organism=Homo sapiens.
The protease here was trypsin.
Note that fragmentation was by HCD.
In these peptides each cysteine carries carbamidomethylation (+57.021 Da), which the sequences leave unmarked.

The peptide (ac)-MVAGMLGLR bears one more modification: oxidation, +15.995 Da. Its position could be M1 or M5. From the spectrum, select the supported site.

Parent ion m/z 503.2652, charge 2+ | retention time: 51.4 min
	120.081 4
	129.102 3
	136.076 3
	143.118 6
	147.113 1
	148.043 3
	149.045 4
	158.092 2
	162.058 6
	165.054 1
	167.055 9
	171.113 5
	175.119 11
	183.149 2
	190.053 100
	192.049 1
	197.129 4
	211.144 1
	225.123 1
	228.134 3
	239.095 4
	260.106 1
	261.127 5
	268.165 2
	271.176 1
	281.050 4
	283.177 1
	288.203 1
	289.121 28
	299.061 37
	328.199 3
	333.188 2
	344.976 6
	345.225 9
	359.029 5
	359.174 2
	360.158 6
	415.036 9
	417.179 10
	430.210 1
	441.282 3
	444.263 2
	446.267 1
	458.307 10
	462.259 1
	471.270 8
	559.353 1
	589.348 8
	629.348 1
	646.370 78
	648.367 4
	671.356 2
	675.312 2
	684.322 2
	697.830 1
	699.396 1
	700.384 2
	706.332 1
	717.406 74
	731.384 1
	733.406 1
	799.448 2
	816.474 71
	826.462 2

Localized to M1: (ac)-M(ox)VAGMLGLR. What is seen for b1 at 190.053, y6 at 646.370 and y7 at 717.406 fits M1 and does not fit M5.

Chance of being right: 99%
Fragment assignments:
143.12 → internal VA-CO
158.09 → y1-NH3
162.06 → a1
171.11 → internal VA
175.12 → y1
190.05 → b1
225.12 → b2-CH4SO
228.13 → internal VAG
260.11 → internal AGM
261.13 → a2
271.18 → y2-NH3
288.20 → y2
289.12 → b2
328.20 → y3-NH3
345.23 → y3
359.17 → internal VAGM
360.16 → b3
417.18 → b4
441.28 → y4-NH3
458.31 → y4
589.35 → y5
629.35 → y6-NH3
646.37 → y6
700.38 → y7-NH3
717.41 → y7
799.45 → y8-NH3
816.47 → y8